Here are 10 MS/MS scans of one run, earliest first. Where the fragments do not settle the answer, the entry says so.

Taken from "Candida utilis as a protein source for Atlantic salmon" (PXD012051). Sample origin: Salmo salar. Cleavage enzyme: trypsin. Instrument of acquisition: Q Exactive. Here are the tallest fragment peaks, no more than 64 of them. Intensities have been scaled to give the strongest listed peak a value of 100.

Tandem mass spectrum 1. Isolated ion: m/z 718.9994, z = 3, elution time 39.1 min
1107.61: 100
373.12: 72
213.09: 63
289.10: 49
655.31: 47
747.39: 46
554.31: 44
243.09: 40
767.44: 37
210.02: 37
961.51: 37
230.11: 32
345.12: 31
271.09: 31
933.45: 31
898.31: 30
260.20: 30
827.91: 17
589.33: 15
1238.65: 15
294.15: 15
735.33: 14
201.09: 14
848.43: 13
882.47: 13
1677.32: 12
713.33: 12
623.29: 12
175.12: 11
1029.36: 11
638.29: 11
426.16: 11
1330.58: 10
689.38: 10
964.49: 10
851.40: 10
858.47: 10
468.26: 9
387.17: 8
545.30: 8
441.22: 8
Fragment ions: 260.20 is y2 +LK, 767.44 is y6, 882.47 is y7 +D, 1107.61 is y9 +PK, 554.31 is y9(2+), 1238.65 is y10 +M, 747.39 is y13(2+) +PSA, 933.45 is y16(2+) +PDC[Carbamidomethyl], 289.10 is b2 +QC[Carbamidomethyl], 271.09 is b2-18, 898.31 is b8-18, 1029.36 is b9-18, 213.09 is int(PD), 345.12 is int(C[Carbamidomethyl]PS), 373.12 is int(C[Carbamidomethyl]PD), 387.17 is int(PSAM)
Rank 1: QC[Carbamidomethyl]PDC[Carbamidomethyl]PSAMPKDHQEILK at M+1
How sure: 90%
Monoisotopic mass: 2152.9704 Da | Order not shown by the fragments: Q1-C2, P3-C5, P6-A8, P10-K11, H13-I16, L17-K18

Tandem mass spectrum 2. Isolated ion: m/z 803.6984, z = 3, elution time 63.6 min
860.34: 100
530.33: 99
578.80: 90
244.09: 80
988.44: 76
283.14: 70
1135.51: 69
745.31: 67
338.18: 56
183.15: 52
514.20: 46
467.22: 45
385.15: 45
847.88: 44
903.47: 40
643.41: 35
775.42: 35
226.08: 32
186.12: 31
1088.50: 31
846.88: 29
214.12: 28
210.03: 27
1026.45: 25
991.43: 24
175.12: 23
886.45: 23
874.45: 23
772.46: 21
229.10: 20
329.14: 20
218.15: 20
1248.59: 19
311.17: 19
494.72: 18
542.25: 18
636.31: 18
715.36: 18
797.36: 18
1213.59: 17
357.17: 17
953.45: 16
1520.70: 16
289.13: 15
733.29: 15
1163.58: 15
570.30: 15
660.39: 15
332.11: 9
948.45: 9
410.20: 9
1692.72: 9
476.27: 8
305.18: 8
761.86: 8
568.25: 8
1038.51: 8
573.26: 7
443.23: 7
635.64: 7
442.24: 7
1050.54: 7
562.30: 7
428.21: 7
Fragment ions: 175.12 is y1 +R, 338.18 is y2 +Y, 467.22 is y3 +E, 745.31 is y5 +YD, 860.34 is y6 +D, 988.44 is y7 +K, 494.72 is y7(2+), 1135.51 is y8 +F, 568.25 is y8(2+), 1248.59 is y9 +L, 1520.70 is y13, 1692.72 is y15 +GD, 846.88 is y15(2+), 1026.45 is y18(2+) +AC[Carbamidomethyl]K, 244.09 is b2 +EN, 357.17 is b3 +I, 428.21 is b4 +A, 226.08 is b2-18, 410.20 is b4-18, 797.36 is parent-18(3+)
Rank 1: ENIAC[Carbamidomethyl]KGDSGGALFKDYDEYR at M+1
How sure: 99%
Monoisotopic mass: 2407.0750 Da | Order not shown by the fragments: E1-N2, C5-K6, G7-D8, S9-A12, Y17-D18

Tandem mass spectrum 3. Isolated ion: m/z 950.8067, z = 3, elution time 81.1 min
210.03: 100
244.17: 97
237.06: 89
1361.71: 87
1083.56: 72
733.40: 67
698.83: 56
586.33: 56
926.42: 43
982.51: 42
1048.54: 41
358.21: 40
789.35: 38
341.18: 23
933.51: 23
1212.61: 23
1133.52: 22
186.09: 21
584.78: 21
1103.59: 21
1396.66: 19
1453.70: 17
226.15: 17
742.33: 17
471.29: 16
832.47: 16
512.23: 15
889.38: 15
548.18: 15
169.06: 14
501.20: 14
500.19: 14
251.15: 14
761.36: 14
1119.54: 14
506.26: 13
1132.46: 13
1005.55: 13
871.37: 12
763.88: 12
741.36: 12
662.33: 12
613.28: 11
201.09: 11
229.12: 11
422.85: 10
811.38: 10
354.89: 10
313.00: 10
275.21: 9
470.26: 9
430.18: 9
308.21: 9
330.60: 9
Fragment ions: 244.17 is y2 +PK, 358.21 is y3 +N, 471.29 is y4 +I, 982.51 is y8, 1083.56 is y9 +T, 1212.61 is y10 +E, 186.09 is b2 +GQ, 548.18 is b5 +SDC[Carbamidomethyl], 789.35 is b7 +KL, 926.42 is b8 +H, 584.78 is b10(2+) +LE, 1396.66 is b12 +LD, 698.83 is b12(2+), 1133.52 is b19(2+), 226.15 is y2-18, 341.18 is y3-17, 662.33 is y11-17(2+), 169.06 is b2-17, 761.36 is a7, 229.12 is int(LD), 251.15 is int(LH), 470.26 is int(LDLQ), 500.19 is int(TTC[Carbamidomethyl]H), 512.23 is int(TC[Carbamidomethyl]HI)
Rank 1: GQSDC[Carbamidomethyl]KLHLELDLQETTC[Carbamidomethyl]HIINPK at M+1
How sure: 99%
Monoisotopic mass: 2848.3848 Da | Order not shown by the fragments: G1-Q2, S3-C5, K6-L7, L9-E10, L11-D12, L13-Q14, T17-H19, P23-K24

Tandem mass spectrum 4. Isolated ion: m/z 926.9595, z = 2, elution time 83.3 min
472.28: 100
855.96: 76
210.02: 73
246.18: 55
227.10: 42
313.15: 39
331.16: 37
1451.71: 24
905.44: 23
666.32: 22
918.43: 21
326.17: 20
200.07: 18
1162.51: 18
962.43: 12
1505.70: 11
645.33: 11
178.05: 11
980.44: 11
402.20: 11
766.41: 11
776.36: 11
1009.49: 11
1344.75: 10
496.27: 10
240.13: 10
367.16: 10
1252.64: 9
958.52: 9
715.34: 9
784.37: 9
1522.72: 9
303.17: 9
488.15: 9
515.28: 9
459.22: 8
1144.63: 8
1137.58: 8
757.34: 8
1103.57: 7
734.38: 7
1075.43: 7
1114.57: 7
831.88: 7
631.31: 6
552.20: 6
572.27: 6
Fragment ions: 246.18 is y2 +VK, 472.28 is y4 +PE, 766.41 is y6 +FF, 1009.49 is y8 +QD, 1137.58 is y9 +K, 1451.71 is y12 +GEQ, 331.16 is b3 +[Carbamyl]-SSL, 402.20 is b4 +A, 459.22 is b5 +G, 1505.70 is y13-17, 200.07 is b2-18, 313.15 is b3-18, 303.17 is a3, 918.43 is parent-17(2+), 227.10 is int(PE), 326.17 is int(PEV)
Rank 1: [Carbamyl]-SSLAGEQKQDFFPEVK
How sure: 90%
Monoisotopic mass: 1851.9003 Da | Precursor mass error: +2.2 ppm | Order not shown by the fragments: S1-L3, E6-Q7, Q9-D10, P13-E14, V15-K16

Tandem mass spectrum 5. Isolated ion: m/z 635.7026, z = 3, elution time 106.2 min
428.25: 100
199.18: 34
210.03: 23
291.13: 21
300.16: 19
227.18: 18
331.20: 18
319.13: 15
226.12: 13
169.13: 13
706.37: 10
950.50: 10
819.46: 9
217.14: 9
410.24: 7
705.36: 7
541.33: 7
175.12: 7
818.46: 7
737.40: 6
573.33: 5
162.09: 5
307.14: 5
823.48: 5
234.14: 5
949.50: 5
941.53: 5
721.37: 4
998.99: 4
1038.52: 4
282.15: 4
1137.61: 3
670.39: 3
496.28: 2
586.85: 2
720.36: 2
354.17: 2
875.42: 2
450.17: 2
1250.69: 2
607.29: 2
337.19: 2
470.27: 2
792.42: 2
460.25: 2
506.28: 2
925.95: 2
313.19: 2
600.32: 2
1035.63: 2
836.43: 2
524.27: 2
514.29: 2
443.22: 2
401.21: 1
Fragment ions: 234.14 is y2 +SK, 331.20 is y3 +P, 428.25 is y4 +P, 541.33 is y5 +I, 941.53 is y9, 227.18 is b2 +IL, 313.19 is y3-18, 410.24 is y4-18, 705.36 is b6-17, 199.18 is a2, 282.15 is int(PPS), 300.16 is int(EAV), 401.21 is int(TEAV), 706.37 is b6-17+i
Rank 1: ILFSFNKLTEAVIPPSK at M+1
How sure: 90%
Monoisotopic mass: 1903.0819 Da | Order not shown by the fragments: F3-L8, T9-V12, S16-K17

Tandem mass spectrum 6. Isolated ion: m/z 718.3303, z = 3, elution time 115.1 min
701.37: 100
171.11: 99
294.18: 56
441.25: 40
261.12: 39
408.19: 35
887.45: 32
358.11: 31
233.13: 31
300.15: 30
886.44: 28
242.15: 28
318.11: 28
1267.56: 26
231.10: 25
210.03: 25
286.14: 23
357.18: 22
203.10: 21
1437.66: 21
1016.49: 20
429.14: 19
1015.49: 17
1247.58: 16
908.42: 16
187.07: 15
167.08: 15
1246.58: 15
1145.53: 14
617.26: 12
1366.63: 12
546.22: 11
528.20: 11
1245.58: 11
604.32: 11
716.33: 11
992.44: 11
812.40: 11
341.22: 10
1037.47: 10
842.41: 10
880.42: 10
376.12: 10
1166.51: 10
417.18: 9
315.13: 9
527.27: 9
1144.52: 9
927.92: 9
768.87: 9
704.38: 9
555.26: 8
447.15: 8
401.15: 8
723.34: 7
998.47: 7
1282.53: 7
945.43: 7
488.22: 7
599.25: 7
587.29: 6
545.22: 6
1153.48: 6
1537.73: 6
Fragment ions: none made
Rank 1: none found

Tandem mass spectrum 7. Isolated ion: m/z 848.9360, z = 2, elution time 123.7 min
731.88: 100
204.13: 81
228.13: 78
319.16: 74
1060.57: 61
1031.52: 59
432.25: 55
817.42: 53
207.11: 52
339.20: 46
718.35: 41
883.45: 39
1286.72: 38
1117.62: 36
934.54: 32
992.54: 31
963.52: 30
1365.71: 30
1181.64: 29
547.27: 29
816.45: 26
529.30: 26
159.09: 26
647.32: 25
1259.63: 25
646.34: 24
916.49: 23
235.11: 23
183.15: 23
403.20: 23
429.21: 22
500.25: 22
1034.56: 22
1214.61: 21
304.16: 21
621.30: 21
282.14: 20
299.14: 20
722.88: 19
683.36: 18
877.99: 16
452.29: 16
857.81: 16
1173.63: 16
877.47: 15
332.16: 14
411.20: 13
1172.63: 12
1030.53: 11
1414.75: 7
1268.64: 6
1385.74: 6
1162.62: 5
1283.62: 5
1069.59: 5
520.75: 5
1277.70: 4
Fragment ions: 204.13 is y2 +GK, 319.16 is y3 +N[Deamidated], 432.25 is y4 +I, 547.27 is y5 +D, 646.34 is y6 +V, 816.45 is y8 +AV, 963.52 is y9 +F, 1034.56 is y10 +A, 1181.64 is y11 +F, 1268.64 is y12 +S, 1365.71 is y13 +P, 683.36 is y13(2+), 731.88 is y14(2+) +P, 235.11 is b2 +SF, 332.16 is b3 +P, 429.21 is b4 +P, 722.88 is y14-18(2+), 411.20 is b4-18, 207.11 is a2, 282.14 is int(PPS), 403.20 is int(PSFA), 500.25 is int(PPSFA), 621.30 is int(PSFAFA), 647.32 is int(PPSFAF)
Rank 1: SFPPSFAFAVVDIN[Deamidated]GK
How sure: 99%
Monoisotopic mass: 1695.8508 Da | Precursor mass error: +3.9 ppm | Order not shown by the fragments: S1-F2, A9-V10, G15-K16

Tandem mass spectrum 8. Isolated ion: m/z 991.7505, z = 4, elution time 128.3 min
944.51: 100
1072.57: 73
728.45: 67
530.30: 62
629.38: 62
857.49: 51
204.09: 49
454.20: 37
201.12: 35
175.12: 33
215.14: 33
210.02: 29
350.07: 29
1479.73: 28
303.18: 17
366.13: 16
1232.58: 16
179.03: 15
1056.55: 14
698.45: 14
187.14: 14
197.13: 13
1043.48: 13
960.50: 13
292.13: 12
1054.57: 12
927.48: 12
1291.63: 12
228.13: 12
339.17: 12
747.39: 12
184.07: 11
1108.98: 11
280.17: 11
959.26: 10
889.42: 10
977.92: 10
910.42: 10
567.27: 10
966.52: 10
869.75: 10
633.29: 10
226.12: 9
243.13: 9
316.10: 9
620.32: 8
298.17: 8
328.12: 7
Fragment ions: 175.12 is y1 +R, 303.18 is y2 +Q, 530.30 is y4 +NL, 629.38 is y5 +V, 728.45 is y6 +V, 857.49 is y7 +E, 944.51 is y8 +S, 1072.57 is y9 +Q, 243.13 is b2 +EL, 927.48 is y8-17, 1054.57 is y9-18, 339.17 is b3-18, 454.20 is b4-18, 567.27 is b5-18, 215.14 is a2, 228.13 is int(LN)
Rank 1: ELNDLTAEM[Oxidation]EDKADDDSKLVLTITTLQSEVVNLQR at M+1
How sure: 90%
Monoisotopic mass: 3961.9678 Da | Order not shown by the fragments: E1-L2, N3-L26, N32-L33

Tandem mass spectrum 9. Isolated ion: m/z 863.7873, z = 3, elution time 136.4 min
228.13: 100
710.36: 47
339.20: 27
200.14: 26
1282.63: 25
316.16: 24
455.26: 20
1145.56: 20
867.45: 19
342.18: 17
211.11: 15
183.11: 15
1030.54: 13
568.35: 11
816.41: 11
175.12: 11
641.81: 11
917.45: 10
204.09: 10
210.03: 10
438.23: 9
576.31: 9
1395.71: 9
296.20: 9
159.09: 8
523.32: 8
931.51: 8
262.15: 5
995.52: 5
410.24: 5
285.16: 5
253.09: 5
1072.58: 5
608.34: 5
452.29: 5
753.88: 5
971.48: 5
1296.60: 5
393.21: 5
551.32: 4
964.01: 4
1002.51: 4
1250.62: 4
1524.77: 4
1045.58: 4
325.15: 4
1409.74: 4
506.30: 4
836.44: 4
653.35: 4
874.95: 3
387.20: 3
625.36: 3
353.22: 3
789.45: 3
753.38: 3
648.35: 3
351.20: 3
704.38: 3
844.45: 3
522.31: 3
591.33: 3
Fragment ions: none made
Rank 1: unassigned

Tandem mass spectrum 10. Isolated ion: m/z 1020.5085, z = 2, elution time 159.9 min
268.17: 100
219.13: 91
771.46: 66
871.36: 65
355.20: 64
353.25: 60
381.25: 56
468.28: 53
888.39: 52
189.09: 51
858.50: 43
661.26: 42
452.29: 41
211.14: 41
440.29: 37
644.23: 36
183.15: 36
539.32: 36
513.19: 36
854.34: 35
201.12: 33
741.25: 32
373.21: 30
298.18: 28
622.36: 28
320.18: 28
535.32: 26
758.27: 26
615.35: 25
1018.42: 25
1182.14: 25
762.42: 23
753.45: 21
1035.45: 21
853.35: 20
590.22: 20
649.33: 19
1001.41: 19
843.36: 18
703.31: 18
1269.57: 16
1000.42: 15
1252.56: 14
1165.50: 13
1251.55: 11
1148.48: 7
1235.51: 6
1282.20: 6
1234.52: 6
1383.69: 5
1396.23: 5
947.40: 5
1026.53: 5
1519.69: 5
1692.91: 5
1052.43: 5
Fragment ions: 219.13 is y2 +SL, 320.18 is y3 +T, 771.46 is y8, 858.50 is y9 +S, 661.26 is b6, 888.39 is b8 +NI, 1035.45 is b9 +F, 1269.57 is b11 +FS, 201.12 is y2-18, 373.21 is y4-18, 753.45 is y8-18, 513.19 is b5-17, 644.23 is b6-17, 758.27 is b7-17, 871.36 is b8-17, 1018.42 is b9-17, 1165.50 is b10-17, 1251.55 is b11-18, 1519.69 is b14-17, 268.17 is int(PLG), 298.18 is int(SPL), 355.20 is int(SPLG), 381.25 is int(PLGI), 452.29 is int(PLGIA), 1252.56 is b11-18+i
Rank 1: ANTENMNIFFSPLGIATSL
How sure: 90%
Monoisotopic mass: 2039.0034 Da | Precursor mass error: -0.5 ppm | Order not shown by the fragments: A1-M6, N7-I8, P12-A16, S18-L19